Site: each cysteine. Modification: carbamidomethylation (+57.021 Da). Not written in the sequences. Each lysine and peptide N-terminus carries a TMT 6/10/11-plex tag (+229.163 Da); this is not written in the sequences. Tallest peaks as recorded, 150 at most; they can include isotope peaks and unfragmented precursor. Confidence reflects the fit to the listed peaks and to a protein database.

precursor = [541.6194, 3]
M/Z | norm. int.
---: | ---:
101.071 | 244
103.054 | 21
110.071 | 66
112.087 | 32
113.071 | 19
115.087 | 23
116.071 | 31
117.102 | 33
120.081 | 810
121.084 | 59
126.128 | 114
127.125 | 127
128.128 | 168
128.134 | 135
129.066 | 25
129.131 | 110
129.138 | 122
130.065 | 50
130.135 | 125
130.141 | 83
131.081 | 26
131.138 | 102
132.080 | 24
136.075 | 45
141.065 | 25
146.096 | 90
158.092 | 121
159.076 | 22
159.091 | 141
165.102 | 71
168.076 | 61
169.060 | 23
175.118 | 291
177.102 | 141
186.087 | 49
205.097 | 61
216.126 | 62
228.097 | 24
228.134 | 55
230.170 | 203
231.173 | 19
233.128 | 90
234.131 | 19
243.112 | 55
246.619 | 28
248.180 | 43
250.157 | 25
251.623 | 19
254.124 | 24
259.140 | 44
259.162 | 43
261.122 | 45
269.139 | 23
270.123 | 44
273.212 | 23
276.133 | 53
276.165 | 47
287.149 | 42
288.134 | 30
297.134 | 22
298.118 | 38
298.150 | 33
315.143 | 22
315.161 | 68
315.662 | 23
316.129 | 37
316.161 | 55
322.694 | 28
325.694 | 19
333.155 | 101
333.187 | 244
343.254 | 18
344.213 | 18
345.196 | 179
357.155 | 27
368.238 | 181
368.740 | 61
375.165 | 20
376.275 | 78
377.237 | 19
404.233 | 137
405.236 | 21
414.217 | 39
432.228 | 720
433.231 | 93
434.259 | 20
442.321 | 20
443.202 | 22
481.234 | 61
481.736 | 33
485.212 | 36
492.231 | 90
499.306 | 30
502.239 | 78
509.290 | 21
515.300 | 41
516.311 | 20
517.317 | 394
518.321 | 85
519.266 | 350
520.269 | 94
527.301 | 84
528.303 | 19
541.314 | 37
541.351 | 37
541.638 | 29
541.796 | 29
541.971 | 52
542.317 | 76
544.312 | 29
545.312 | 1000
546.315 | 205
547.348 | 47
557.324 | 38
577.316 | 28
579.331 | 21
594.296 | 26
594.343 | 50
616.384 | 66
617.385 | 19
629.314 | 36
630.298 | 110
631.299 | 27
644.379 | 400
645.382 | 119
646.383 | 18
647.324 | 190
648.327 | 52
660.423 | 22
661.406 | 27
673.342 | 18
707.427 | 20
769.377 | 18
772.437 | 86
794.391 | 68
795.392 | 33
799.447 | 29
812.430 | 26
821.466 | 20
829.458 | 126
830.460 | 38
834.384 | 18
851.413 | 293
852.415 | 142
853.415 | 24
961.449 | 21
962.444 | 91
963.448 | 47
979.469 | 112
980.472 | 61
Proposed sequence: DSIVQGFQWGTR
Reliability: 0.99
Other candidates: none found
Theoretical neutral mass: 1621.8415 Da | Precursor mass error: -3.2 ppm | Explained intensity: 78% | Cleavages seen: 11 of 11 | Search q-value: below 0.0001 | Taxon: Mus musculus | Residues the ladder does not order: none
Ion assignments:
  101.071 immonium Q
  112.087 immonium R-NH3
  120.081 immonium F
  121.084 immonium F isotope
  126.128 reporter
  127.125 reporter
  128.128 reporter
  128.134 reporter
  129.131 reporter
  129.138 reporter
  130.135 reporter
  130.141 reporter
  131.081 int GT-CO
  131.138 reporter
  141.065 int GT-H2O
  158.092 y1-NH3
  159.076 int GT
  159.091 immonium W
  175.118 y1
  177.102 int GF-CO
  186.087 int QG
  205.097 int GF
  228.134 int VQ
  230.170 tag ion
  231.173 tag ion isotope
  251.623 y4-NH3 2+
  259.140 y2-NH3
  276.133 int FQ
  276.165 y2
  287.149 int QW-CO
  315.143 int QW
  315.161 y5-H2O 2+
  315.662 y5-H2O 2+ isotope
  333.155 int QGF
  333.187 y3
  345.196 b1
  404.233 a2
  405.236 a2 isotope
  414.217 b2-H2O
  432.228 b2
  433.231 b2 isotope
  481.234 y8-H2O 2+
  481.736 y8-H2O 2+ isotope
  502.239 y4-NH3
  517.317 a3
  518.321 a3 isotope
  519.266 y4
  520.269 y4 isotope
  527.301 b3-H2O
  528.303 b3-H2O isotope
  545.312 b3
  546.315 b3 isotope
  616.384 a4
  617.385 a4 isotope
  629.314 y5-H2O
  630.298 y5-NH3
  631.299 y5-NH3 isotope
  644.379 b4
  645.382 b4 isotope
  646.383 b4 2nd isotope
  647.324 y5
  648.327 y5 isotope
  772.437 b5
  794.391 y6
  795.392 y6 isotope
  812.430 b6-NH3
  829.458 b6
  830.460 b6 isotope
  834.384 y7-NH3
  851.413 y7
  852.415 y7 isotope
  853.415 y7 2nd isotope
  962.444 y8-NH3
  963.448 y8-NH3 isotope
  979.469 y8
  980.472 y8 isotope

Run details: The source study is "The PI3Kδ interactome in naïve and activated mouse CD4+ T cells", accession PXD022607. Sample organism: Mus musculus. Experimental condition: material: CD4+ T cell blasts; extract: streptavidin affinity purification; mixed: p110δ-AviTag vs control pull-down, unstimulated vs TCR-stimulated. The digesting enzyme was trypsin. The spectra come from Q Exactive Plus, and fragmentation was by HCD.